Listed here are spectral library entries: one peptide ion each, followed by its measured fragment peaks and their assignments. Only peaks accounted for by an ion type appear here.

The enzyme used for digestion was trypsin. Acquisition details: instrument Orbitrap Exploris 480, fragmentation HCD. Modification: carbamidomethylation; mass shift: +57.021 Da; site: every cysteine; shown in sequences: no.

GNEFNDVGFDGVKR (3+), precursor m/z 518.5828
120.081/73 <imm F>
144.077/5 <a(2)>
155.045/28 <b(2)-NH3>
172.071/40 <b(2)>
175.119/23 <y(1)>
202.082/4 <internal-ND-CO>
230.077/24 <internal-ND>
262.119/6 <internal-FN>
284.087/17 <b(3)-NH3>
287.670/5 <y(5)++>
301.115/12 <b(3)>
303.214/5 <y(2)>
329.147/8 <internal-NDV>
361.202/9 <y(6)++>
377.145/15 <internal-FND>
389.714/27 <y(7)++>
439.247/19 <y(8)++>
459.304/25 <y(4)>
496.763/8 <y(9)++>
545.272/10 <y(10)-NH3++>
553.783/19 <y(10)++>
574.330/24 <y(5)>
627.318/8 <y(11)++>
721.399/17 <y(6)>
761.401/5 <y(7)-NH3>
778.420/100 <y(7)>
877.489/20 <y(8)>
992.516/12 <y(9)>
1106.562/7 <y(10)>
Certainty: 99%